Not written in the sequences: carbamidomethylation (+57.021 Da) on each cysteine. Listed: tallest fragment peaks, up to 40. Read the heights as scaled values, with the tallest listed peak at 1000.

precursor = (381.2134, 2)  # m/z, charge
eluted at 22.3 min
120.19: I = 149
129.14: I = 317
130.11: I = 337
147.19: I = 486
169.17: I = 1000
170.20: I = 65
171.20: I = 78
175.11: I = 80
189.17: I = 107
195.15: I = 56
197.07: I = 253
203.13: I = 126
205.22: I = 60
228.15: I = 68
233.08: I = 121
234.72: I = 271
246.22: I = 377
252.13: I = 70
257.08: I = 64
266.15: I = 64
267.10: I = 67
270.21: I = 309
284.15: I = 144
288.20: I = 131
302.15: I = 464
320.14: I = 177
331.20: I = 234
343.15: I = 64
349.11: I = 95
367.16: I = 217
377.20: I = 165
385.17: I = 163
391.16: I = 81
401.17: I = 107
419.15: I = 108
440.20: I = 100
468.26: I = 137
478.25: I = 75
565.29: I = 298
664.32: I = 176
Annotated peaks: 147.19 [y1 +K]; 246.22 [y2 +V]; 377.20 [y3 +M]; 478.25 [y4 +T]; 565.29 [y5 +S]; 664.32 [y6 +V]; 197.07 [b2 +PV]; 284.15 [b3 +S]; 385.17 [b4 +T]; 129.14 [y1-H2O]; 130.11 [y1-NH3]; 228.15 [y2-H2O]; 266.15 [b3-H2O]; 267.10 [b3-NH3]; 367.16 [b4-H2O]; 169.17 [a2]
Rank 1: PVSTMVK
P(correct): 99%
Chemical formula: C33H60N8O10S; Theoretical neutral mass: 760.4153 Da; Precursor error: -4.0 ppm; Share of listed intensity explained: 56%; Backbone bonds with an ion: 6 of 6; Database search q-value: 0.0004; Specificity: one end was not made by the enzyme

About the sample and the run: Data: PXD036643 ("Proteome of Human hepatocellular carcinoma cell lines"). This one is from Homo sapiens. Recorded for this sample: run type: fraction series; strain: HCCLM3; material: cultured cells; health: hepatocellular carcinoma; medium: DMEM with 10% fetal bovine serum; extract: whole-cell lysate tryptic peptides, high-pH reversed-phase fractionated; fraction: 5. Peptides were produced with trypsin as the protease. How were the spectra acquired? On Q Exactive HF, using HCD. Expect fragment mass errors of up to 0.5 m/z.